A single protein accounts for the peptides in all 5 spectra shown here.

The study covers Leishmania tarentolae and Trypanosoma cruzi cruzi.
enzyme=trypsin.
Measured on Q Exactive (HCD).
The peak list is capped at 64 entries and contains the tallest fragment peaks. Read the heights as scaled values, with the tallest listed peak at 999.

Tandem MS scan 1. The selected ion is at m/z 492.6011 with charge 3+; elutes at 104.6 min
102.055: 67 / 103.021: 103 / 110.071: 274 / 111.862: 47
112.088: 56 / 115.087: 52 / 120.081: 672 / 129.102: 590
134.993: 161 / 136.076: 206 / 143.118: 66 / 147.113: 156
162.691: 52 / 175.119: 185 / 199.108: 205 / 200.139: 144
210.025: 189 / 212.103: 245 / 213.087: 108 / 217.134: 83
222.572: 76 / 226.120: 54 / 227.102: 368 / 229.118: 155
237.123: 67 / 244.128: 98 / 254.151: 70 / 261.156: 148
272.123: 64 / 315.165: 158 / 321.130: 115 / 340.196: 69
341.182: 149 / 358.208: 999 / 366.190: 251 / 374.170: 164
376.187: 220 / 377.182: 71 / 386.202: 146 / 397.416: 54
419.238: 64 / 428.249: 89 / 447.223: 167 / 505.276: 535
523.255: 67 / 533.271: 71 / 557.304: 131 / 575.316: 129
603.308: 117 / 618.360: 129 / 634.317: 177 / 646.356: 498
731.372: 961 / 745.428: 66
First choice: AKDIFAVPEFPNK
Match confidence: 0.99
Runners-up: none found
Assigned peaks: immonium E 102.055 | immonium F 120.081 | y1-18 129.102 | y1 147.113 | internal PE-28 199.108 | b2 200.139 | internal PN 212.103 | internal PE 227.102 | internal DI 229.118 | y2-17 244.128 | y2 261.156 | b3 315.165 | y3-18 340.196 | y3-17 341.182 | y3 358.208 | y6^2 366.190 | internal PEF 374.170 | internal DIF 376.187 | b4 428.249 | internal DIFA 447.223 | y4 505.276 | b5-18 557.304 | b5 575.316 | a6 618.360 | y5 634.317 | b6 646.356 | y6 731.372 | b7 745.428

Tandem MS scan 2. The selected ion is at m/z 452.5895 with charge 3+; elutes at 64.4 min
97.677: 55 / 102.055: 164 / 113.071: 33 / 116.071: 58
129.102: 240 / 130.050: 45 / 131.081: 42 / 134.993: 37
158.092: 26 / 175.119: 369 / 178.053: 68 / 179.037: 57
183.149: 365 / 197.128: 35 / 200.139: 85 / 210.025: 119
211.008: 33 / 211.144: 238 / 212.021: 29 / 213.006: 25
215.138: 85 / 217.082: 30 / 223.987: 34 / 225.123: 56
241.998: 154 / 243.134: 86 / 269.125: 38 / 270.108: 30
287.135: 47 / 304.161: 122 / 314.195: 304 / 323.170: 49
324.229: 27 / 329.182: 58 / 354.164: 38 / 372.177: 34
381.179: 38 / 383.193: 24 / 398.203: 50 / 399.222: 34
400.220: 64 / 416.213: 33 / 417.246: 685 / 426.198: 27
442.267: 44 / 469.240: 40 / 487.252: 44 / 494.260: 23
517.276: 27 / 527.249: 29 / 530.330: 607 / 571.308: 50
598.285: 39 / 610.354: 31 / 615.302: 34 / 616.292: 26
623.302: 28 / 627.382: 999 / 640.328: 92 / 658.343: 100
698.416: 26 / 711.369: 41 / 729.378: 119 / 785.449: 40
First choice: AKELESAPLIER
Match confidence: 0.98
Runners-up: none found
Assigned peaks: immonium E 102.055 | y1-17 158.092 | y1 175.119 | internal PL-28 183.149 | b2 200.139 | internal PL 211.144 | internal EL-28 215.138 | internal ES 217.082 | internal EL-18 225.123 | internal EL 243.134 | y2-17 287.135 | y2 304.161 | y5^2 314.195 | internal PLI 324.229 | b3 329.182 | internal ELE-18 354.164 | internal ELE 372.177 | y3-17 400.220 | y3 417.246 | b4 442.267 | y4 530.330 | b5 571.308 | y5-17 610.354 | y5 627.382 | b6-18 640.328 | b6 658.343 | y6 698.416 | b7-18 711.369 | b7 729.378 | y7 785.449

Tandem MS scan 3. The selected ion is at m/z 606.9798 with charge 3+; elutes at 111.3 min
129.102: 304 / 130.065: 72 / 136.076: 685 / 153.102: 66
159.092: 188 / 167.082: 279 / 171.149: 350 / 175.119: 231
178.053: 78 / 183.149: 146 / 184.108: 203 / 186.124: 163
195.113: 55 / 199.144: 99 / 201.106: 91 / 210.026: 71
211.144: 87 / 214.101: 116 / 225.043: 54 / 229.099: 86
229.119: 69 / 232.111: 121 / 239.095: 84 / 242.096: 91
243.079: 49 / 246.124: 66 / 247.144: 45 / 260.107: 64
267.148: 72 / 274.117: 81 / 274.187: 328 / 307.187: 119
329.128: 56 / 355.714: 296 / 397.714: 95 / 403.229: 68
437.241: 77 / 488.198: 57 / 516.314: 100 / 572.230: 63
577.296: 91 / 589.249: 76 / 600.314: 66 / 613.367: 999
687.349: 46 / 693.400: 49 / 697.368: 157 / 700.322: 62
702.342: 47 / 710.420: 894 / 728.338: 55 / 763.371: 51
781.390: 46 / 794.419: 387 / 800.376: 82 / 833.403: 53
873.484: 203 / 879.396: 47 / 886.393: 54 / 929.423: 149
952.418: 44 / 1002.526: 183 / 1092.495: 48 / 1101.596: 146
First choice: QMSWGKVEYPPIEVR
Match confidence: 0.99
Runners-up: none found
Assigned peaks: immonium Y 136.076 | immonium W 159.092 | y1 175.119 | internal PI-28 183.149 | internal GK 186.124 | internal PP 195.113 | internal PI 211.144 | internal VE 229.119 | a2 232.111 | b2-18 242.096 | b2-17 243.079 | internal SW-28 246.124 | b2 260.107 | internal SW 274.117 | y2 274.187 | y5^2 307.187 | b3-18 329.128 | y6^2 355.714 | y3 403.229 | y7^2 437.241 | y4 516.314 | b5-18 572.230 | y5 613.367 | y6-17 693.400 | b6-18 700.322 | y6 710.420 | b7-17 800.376 | y7 873.484 | b8-17 929.423 | y8 1002.526 | y9 1101.596

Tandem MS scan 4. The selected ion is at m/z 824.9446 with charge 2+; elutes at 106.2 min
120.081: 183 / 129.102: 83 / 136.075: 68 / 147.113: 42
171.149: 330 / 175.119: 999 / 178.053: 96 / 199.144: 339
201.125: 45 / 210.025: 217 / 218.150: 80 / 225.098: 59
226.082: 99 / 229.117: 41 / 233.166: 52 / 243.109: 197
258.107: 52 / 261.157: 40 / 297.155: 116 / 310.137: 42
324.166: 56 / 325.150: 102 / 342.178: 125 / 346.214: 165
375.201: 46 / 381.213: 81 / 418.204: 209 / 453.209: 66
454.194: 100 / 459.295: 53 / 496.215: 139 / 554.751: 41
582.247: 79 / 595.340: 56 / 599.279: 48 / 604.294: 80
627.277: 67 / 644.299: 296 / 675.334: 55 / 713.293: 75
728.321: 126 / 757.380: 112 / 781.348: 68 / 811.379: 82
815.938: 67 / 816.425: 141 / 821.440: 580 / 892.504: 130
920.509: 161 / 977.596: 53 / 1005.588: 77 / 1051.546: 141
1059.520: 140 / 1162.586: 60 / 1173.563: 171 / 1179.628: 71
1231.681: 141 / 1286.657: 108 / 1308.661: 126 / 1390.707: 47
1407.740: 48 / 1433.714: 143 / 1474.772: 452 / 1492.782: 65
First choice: VVFLNYRLPEQDR
Match confidence: 0.99
Runners-up: none found
Assigned peaks: immonium F 120.081 | immonium Y 136.075 | a2 171.149 | y1 175.119 | b2 199.144 | internal FL-28 233.166 | internal EQ 258.107 | internal FL 261.157 | b3 346.214 | internal FLN 375.201 | y3 418.204 | b4 459.295 | y5-17 627.277 | y5 644.299 | y6 757.380 | precursor-18^2 815.938 | precursor-17^2 816.425 | b7 892.504 | a8 977.596 | b8 1005.588 | y8-17 1059.520 | y9-17 1173.563 | b10 1231.681 | y10-17 1286.657 | y11-17 1433.714 | b12 1474.772

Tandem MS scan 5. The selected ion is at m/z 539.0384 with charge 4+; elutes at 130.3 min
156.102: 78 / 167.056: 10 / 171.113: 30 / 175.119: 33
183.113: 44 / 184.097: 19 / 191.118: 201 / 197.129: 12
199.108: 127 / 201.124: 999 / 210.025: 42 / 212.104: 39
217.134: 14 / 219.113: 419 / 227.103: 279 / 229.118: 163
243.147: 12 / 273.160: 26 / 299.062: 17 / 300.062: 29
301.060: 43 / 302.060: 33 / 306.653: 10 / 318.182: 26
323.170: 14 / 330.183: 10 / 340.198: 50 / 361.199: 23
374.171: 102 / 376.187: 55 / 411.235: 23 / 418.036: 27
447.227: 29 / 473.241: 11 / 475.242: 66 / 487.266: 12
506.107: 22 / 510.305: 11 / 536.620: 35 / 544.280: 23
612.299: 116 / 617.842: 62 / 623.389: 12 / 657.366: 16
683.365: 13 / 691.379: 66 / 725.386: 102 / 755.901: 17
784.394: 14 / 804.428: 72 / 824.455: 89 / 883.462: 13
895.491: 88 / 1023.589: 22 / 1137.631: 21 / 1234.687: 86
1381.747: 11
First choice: DIFAVPEFPNKAVLHNWR
Match confidence: 0.99
Runners-up: none found
Assigned peaks: internal AV 171.113 | y1 175.119 | internal FA-28 191.118 | internal VP 197.129 | internal PE-28 199.108 | a2 201.124 | internal PN 212.104 | internal FA 219.113 | internal PE 227.103 | b2 229.118 | internal NK 243.147 | y4^2 306.653 | internal FAV 318.182 | internal PNK 340.198 | y2 361.199 | internal PEF 374.171 | b3 376.187 | internal PNKA 411.235 | b4 447.227 | internal VPEF 473.241 | y3 475.242 | internal FPNK 487.266 | internal PNKAV 510.305 | y13^3 536.620 | y4 612.299 | y10^2 617.842 | internal PNKAVL 623.389 | y11^2 691.379 | y5 725.386 | y12^2 755.901 | y13^2 804.428 | y6 824.455 | y7 895.491 | y8 1023.589 | y9 1137.631 | y10 1234.687 | y11 1381.747

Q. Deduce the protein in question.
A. Ribosomal protein L11, putative (LtaPh_2722900, A0A640KJI4, Leishmania tarentolae).

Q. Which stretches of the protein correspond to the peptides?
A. AKDIFAVPEFPNK (35-47), DIFAVPEFPNKAVLHNWR (37-54), QMSWGKVEYPPIEVR (162-176), AKELESAPLIER (230-241), VVFLNYRLPEQDR (308-320).

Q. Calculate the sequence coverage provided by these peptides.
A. 60/345 residues (17%).